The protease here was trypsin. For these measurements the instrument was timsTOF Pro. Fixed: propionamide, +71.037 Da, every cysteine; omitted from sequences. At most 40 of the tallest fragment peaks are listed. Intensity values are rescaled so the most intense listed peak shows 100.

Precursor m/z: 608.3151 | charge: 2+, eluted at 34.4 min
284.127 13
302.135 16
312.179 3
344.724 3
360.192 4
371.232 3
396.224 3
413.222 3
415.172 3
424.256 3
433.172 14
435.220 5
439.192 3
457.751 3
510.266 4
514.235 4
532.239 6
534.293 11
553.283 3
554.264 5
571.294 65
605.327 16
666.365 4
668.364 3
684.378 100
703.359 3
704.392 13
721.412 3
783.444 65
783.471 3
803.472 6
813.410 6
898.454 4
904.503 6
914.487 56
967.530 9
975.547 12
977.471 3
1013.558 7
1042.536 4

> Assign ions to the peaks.
- y2 +HR, 312.179
- y3 +T, 413.222
- y5 +SA, 571.294
- y6 +L, 684.378
- y7 +V, 783.444
- y8 +M, 914.487
- y8²⁺, 457.751
- y9 +V, 1013.558
- b3 +DSV, 302.135
- b4 +M, 433.172
- b5 +V, 532.239
- y5-H2O, 553.283
- y5-NH3, 554.264
- y6-H2O, 666.365
- b3-H2O, 284.127
- b4-H2O, 415.172
- b5-H2O, 514.235

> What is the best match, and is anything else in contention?
1) DSVMVLSATHR | 99%

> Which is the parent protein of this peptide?
5'-AMP-activated protein kinase subunit beta-2 (PRKAB2, O43741), residues 248 to 258.